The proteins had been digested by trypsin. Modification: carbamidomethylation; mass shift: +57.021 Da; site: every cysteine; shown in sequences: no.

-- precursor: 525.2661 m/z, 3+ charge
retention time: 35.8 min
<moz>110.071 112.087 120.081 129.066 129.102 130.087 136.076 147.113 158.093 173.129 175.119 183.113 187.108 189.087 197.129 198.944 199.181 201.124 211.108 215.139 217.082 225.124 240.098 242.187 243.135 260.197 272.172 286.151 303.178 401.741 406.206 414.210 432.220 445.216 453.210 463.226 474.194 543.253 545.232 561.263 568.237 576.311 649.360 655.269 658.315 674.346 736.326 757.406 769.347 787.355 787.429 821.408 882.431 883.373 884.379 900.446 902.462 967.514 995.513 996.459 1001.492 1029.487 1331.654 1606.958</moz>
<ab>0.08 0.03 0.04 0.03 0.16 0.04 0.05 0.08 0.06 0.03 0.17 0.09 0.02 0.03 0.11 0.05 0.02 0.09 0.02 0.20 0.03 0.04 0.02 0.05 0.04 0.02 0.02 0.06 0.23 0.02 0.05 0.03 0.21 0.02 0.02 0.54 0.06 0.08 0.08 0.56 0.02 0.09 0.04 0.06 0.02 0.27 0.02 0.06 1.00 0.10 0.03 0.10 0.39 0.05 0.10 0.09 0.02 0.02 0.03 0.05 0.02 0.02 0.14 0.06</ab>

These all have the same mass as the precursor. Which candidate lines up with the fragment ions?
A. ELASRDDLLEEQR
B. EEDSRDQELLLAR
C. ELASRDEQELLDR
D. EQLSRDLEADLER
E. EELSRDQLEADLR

Which one? A, ELASRDDLLEEQR.

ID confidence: confident, 99%
Marked peaks: y1 175.119; y2 303.178; y3 432.220; y4 561.263; y5 674.346; y6 787.429; y7 902.462; y11 1331.654; b2 243.135; b7 787.355; b8 900.446; y1-NH3 158.093; y2-NH3 286.151; y3-H2O 414.210; y4-H2O 543.253; b2-H2O 225.124; b7-H2O 769.347; b8-H2O 882.431; b9-H2O 995.513; a2 215.139; int. SRDD 474.194; imm R-NH3 112.087
Another precursor seems to contribute: SEDVHSVELIGGSSR (3+), giving b2 217.082; y4 406.206; y5 463.226; b5 568.237; y6 576.311; b6 655.269; b9 996.459